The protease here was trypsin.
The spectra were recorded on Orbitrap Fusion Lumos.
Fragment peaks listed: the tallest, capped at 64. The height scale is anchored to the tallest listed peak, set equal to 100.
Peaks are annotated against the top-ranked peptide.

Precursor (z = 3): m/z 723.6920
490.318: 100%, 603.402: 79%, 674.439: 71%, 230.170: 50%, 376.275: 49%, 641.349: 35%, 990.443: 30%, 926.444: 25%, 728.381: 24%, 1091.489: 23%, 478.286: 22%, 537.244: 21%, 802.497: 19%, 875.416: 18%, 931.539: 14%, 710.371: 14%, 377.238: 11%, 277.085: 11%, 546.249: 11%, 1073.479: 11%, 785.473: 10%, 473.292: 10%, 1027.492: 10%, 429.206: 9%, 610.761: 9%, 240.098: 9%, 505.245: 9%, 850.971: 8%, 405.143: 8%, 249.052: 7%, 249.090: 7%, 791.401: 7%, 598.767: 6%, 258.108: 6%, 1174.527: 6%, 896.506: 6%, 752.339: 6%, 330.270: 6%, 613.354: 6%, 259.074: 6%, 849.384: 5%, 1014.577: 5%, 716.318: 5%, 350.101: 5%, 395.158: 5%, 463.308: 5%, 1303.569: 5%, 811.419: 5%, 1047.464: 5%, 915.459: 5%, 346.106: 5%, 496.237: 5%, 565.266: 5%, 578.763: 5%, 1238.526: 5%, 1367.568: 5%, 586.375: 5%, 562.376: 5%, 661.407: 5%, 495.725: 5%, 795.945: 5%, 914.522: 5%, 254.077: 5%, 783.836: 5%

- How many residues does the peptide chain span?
  It contains 14 residues.

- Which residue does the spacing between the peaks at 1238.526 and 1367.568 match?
  The peaks are 129.042 apart, matching glutamate (E) with residue mass 129.043.

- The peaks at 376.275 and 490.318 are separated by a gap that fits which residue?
  The distance between the peaks is 114.043, which fits the residue mass of asparagine (N), 114.043.

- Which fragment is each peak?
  {"y1+": 376.275, "y2+": 490.318, "y3+": 603.402, "y4+": 674.439, "y5+": 802.497, "y6+": 931.539, "b1+": 377.238, "b2+": 478.286, "b3+": 641.349, "b4+": 728.381, "b5+": 875.416, "b6+": 990.443, "b7+": 1091.489, "b8+": 1238.526, "b9+": 1367.568, "y2-NH3+": 473.292, "y3-NH3+": 586.375, "y5-NH3+": 785.473, "y6-NH3+": 914.522, "y7-CH4SO+": 1014.577, "b4-H2O+": 710.371, "b5-CH4SO+": 811.419, "b6-CH4SO+": 926.444, "b7-CH4SO+": 1027.492, "b7-H2O+": 1073.479, "b8-CH4SO+": 1174.527, "b9-CH4SO+": 1303.569, "a3+": 613.354, "internal-EQ-H2O": 240.098, "internal-TM(ox)": 249.090, "internal-EQ": 258.108, "internal-M(ox)E-H2O": 259.074, "internal-M(ox)E": 277.085, "internal-SM(ox)D": 350.101, "internal-M(ox)EQ": 405.143, "tag ion": 230.170}

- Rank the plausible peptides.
  (tmt)-FTYSM(ox)DTM(ox)EQALNK(tmt) (99%)

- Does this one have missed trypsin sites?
  There are none.